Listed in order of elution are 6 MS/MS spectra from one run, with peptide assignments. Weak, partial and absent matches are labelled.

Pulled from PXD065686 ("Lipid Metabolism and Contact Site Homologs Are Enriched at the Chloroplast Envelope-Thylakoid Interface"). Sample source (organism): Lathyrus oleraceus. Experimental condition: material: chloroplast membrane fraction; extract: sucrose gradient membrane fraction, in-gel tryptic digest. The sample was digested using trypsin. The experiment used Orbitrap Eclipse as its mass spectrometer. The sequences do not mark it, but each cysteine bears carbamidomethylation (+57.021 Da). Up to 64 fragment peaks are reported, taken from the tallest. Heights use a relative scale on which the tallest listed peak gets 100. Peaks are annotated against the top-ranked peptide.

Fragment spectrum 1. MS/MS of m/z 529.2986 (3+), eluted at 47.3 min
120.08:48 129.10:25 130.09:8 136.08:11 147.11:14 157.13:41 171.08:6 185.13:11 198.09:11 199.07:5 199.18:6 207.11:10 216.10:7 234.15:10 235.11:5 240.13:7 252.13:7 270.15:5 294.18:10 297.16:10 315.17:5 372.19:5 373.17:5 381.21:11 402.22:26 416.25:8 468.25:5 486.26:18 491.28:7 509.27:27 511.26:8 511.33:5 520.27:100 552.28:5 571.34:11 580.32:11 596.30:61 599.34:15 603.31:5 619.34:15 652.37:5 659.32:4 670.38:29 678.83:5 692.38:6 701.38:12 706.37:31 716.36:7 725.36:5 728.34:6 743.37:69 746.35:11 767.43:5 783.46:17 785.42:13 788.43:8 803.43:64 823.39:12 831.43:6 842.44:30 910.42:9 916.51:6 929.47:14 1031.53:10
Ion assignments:
- y8, 803.43
- a2, 157.13
- y7, 706.37
- b6, 670.38
- y8²⁺, 402.22
- y1-H2O, 129.10
- int(LEKD), 486.26
- b7, 783.46
- y6, 619.34
- y1, 147.11
- y8-H2O, 785.42
- y13²⁺, 701.38
- b2, 185.13
- y11²⁺, 580.32
- y2, 234.15
- y10, 1031.53
- y1-NH3, 130.09
- y13-H2O²⁺, 692.38
- y9, 916.51
- int(EKD), 373.17
- b6-H2O, 652.37
Candidate: ALLEKDIPSGNTISK - 0.99
Looks chimeric with: QSVFSGASFK, 2+, precursor 529.27. Ions: b2 216.10, y2 294.18, b3 315.17, y3 381.21, y5 509.27, y6 596.30, y7 743.37, y8 842.44, y9 929.47

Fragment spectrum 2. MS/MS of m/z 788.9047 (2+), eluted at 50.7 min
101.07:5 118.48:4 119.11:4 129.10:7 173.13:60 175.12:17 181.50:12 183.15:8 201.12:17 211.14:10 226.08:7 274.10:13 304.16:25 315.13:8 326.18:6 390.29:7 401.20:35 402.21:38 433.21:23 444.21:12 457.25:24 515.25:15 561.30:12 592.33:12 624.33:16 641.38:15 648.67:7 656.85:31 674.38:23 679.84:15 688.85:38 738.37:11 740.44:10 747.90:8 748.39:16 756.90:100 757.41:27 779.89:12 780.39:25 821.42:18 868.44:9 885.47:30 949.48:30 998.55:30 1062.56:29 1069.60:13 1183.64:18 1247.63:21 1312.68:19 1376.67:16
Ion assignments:
- prec-CH4SO²⁺, 756.90
- a2, 173.13
- y6-H2O²⁺, 402.21
- y11²⁺, 688.85
- y11-CH4SO²⁺, 656.85
- y8-CH4SO, 998.55
- y7, 949.48
- y7-CH4SO, 885.47
- y8, 1062.56
- y6-CH4SO, 757.41
- prec-NH3²⁺, 780.39
- y2, 304.16
- y3, 433.21
- y5, 674.38
- y10, 1247.63
- y11-CH4SO, 1312.68
- y6, 821.42
- y10-CH4SO, 1183.64
- y1, 175.12
- b2, 201.12
- y10²⁺, 624.33
- y11, 1376.67
- y11-H2O²⁺, 679.84
- b5, 515.25
- y9-CH4SO, 1069.60
- prec-H2O²⁺, 779.89
- y4, 561.30
- b4, 444.21
- y12²⁺, 738.37
- int(ENA), 315.13
- Q immonium, 101.07
Candidate: TVENALQM[+15.9949]LKEER - 0.99

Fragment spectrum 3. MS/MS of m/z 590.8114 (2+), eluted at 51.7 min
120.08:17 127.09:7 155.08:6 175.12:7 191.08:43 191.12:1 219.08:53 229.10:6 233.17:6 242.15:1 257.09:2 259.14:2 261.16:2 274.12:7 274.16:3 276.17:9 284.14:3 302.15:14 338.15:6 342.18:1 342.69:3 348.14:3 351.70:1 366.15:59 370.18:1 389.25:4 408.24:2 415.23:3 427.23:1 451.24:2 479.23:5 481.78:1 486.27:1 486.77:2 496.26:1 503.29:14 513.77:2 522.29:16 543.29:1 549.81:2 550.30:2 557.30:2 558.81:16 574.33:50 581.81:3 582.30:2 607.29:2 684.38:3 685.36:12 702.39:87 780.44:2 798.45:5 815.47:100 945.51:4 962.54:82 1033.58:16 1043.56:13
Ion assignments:
- y7, 815.47
- y6, 702.39
- y8, 962.54
- b3, 366.15
- b2, 219.08
- y5, 574.33
- a2, 191.08
- F immonium, 120.08
- prec-CH4SO²⁺, 558.81
- y9, 1033.58
- y4, 503.29
- b3-CH4SO, 302.15
- y6-NH3, 685.36
- y2, 276.17
- y1, 175.12
- b2-CH4SO, 155.08
- a3, 338.15
- int(FL-CO), 233.17
- b4, 479.23
- y7-NH3, 798.45
- y8-NH3, 945.51
- y3, 389.25
- b3-H2O, 348.14
- y6-H2O, 684.38
- prec-H2O²⁺, 581.81
- y6-H2O²⁺, 342.69
- b4-CH4SO, 415.23
- a4, 451.24
- int(FL), 261.16
- prec-NH3²⁺, 582.30
- b5, 607.29
- y7²⁺, 408.24
- y2-NH3, 259.14
- y5-NH3, 557.30
- y8²⁺, 481.78
- b5-CH4SO, 543.29
- y6²⁺, 351.70
- y4-NH3, 486.27
- int(LQ), 242.15
- int(LQAN), 427.23
Candidate: M[+15.9949]AFLQANITR - 0.99

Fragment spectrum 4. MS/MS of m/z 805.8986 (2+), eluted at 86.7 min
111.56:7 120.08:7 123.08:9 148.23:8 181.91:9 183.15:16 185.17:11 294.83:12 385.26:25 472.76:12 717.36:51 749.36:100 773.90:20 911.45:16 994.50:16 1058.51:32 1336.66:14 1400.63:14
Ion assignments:
- b7, 749.36
Candidate: EPTVNHAIVCDDLK - 0.60

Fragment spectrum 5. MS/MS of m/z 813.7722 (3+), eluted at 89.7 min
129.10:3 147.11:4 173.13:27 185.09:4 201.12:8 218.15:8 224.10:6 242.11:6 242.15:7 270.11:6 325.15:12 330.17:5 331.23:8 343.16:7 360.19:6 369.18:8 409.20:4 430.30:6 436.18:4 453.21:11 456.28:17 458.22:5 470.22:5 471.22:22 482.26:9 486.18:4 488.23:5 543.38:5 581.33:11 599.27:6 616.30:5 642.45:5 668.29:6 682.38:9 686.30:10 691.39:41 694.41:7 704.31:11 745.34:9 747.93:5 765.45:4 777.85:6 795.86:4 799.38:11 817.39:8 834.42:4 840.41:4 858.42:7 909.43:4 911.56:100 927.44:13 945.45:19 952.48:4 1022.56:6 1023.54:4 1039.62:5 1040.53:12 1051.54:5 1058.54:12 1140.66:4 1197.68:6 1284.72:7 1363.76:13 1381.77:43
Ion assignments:
- y9, 911.56
- y14, 1381.77
- y14²⁺, 691.39
- a2, 173.13
- int(PSGTQ), 471.22
- b9, 945.45
- y9²⁺, 456.28
- b9-H2O, 927.44
- y14-H2O, 1363.76
- b10-H2O, 1040.53
- b10, 1058.54
- b8-H2O, 799.38
- b7, 704.31
- int(PGDVLV), 581.33
- b7-H2O, 686.30
- y14-H2O²⁺, 682.38
- int(PGDVL), 482.26
- b8, 817.39
- y3, 331.23
- b2, 201.12
- b4-H2O, 369.18
- y2, 218.15
- int(LQ), 242.15
- y13, 1284.72
- int(PSGT), 343.16
- y4, 430.30
- y12, 1197.68
- int(PGD), 270.11
- int(PSG), 242.11
- int(PSG-H2O), 224.10
- b3, 330.17
- y10, 1039.62
- y6, 642.45
- b5, 488.23
- y15²⁺, 747.93
- y5, 543.38
- b5-H2O, 470.22
- int(SELQ), 458.22
- int(PS), 185.09
- y11, 1140.66
- y1, 147.11
- y1-H2O, 129.10
Candidate: TVEGTSELQIPSGTQPGDVLVLAK - 0.99

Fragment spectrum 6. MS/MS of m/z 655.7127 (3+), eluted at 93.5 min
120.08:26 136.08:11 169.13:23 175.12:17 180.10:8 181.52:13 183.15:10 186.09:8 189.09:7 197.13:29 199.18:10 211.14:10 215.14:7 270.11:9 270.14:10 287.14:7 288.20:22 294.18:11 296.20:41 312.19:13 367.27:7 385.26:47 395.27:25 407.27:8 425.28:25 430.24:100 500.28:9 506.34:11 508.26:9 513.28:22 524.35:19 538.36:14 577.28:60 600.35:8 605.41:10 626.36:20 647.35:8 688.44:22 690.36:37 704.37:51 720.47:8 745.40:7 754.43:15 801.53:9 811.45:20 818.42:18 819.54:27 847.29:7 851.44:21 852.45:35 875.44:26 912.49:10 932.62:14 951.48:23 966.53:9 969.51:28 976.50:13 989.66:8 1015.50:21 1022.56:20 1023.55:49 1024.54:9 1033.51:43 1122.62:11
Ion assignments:
- y4, 430.24
- y5, 577.28
- y10, 1033.51
- b3, 296.20
- y6, 690.36
- b2, 197.13
- y10-CH4SO, 969.51
- b8, 819.54
- y8, 875.44
- b4, 395.27
- int(PITL), 425.28
- a2, 169.13
- b7-H2O, 688.44
- y5-CH4SO, 513.28
- y10-H2O, 1015.50
- y6-CH4SO, 626.36
- y8-CH4SO, 811.45
- y7, 818.42
- y1, 175.12
- y7-CH4SO, 754.43
- int(PITLI), 538.36
- b9, 932.62
- int(PIT), 312.19
- y9, 976.50
- int(PVVPI), 506.34
- int(PIT-H2O), 294.18
- int(PI), 211.14
- b6, 605.41
- int(PI-CO), 183.15
- y9-CH4SO, 912.49
- b8-H2O, 801.53
- y10-H2O²⁺, 508.26
- int(GQ), 186.09
- a4, 367.27
- int(IT), 215.14
- int(TGQ), 287.14
Candidate: VPVVPITLIGTGQIM[+15.9949]PTGR - 0.99